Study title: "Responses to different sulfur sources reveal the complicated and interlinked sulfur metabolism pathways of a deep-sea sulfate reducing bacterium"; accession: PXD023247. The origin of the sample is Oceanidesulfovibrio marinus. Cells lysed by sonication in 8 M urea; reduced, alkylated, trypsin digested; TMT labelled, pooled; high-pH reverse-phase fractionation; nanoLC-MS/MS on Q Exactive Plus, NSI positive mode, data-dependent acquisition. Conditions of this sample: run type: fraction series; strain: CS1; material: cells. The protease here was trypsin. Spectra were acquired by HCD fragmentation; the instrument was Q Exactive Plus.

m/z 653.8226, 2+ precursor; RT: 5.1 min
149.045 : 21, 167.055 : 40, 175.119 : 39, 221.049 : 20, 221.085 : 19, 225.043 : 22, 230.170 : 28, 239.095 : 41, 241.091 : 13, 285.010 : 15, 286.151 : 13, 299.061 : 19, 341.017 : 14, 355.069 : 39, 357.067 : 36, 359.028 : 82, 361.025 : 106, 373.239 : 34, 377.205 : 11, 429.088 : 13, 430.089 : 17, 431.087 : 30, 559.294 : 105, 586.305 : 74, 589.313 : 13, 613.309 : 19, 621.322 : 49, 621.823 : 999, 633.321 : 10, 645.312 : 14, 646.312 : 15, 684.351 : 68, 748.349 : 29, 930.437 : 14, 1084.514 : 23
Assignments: 175.119: y1+, 559.294: y4+, 930.437: y8+, 377.205: b1+, 633.321: b4+, 748.349: b5+, 286.151: y2-NH3+, 684.351: b5-CH4SO+, 621.823: precursor-CH4SO++, 645.312: precursor-NH3++, 230.170: whole tag
Top candidate: [TMT6plex]-M[Oxidation]NAADQQQR
P(correct): 0.65